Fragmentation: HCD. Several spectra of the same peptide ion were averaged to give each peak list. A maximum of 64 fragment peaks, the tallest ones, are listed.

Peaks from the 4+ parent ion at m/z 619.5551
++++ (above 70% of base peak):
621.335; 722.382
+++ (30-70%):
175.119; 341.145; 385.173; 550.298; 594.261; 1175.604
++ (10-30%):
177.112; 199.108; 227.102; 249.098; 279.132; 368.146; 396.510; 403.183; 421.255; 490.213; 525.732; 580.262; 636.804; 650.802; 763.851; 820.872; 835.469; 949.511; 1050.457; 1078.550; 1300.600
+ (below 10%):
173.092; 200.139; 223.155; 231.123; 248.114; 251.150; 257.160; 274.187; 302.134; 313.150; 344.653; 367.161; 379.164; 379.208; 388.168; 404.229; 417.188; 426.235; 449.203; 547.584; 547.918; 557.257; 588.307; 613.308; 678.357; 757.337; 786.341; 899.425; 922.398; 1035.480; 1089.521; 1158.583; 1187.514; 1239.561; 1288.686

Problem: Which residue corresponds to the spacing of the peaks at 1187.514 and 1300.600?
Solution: Taking the difference yields 113.086, in agreement with leucine or isoleucine (L/I), residue mass 113.084.

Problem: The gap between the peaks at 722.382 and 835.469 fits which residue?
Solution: The interval measures 113.087 and matches leucine or isoleucine (L/I), residue mass 113.084.

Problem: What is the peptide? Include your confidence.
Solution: HQHPGMSFGAHLPENITAEFVR 0.99

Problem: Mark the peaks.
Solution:
internal TA	173.092
y1	175.119
internal PE-CO	199.108
internal HL-CO	223.155
internal PE	227.102
b2-H2O	248.114
b2-NH3	249.098
internal HL	251.150
y2-NH3	257.160
y2	274.187
b5^2	279.132
internal TAE	302.134
internal PEN	341.145
b6^2	344.653
b7-H2O^2	379.164
internal GAHL	379.208
b3-H2O	385.173
b7^2	388.168
b11^3	396.510
b3	403.183
y3-NH3	404.229
y3	421.255
internal TAEF	449.203
b9^2	490.213
b10^2	525.732
b15^3	547.584
b15^3+i	547.918
y4	550.298
b5	557.257
y10^2	588.307
b11^2	594.261
y5	621.335
b12^2	650.802
y6	722.382
b14^2	763.851
b15^2	820.872
y7	835.469
b8	922.398
y8	949.511
b10	1050.457
y9	1078.550
y10-NH3	1158.583
y10	1175.604
b11	1187.514
y11	1288.686
b12	1300.600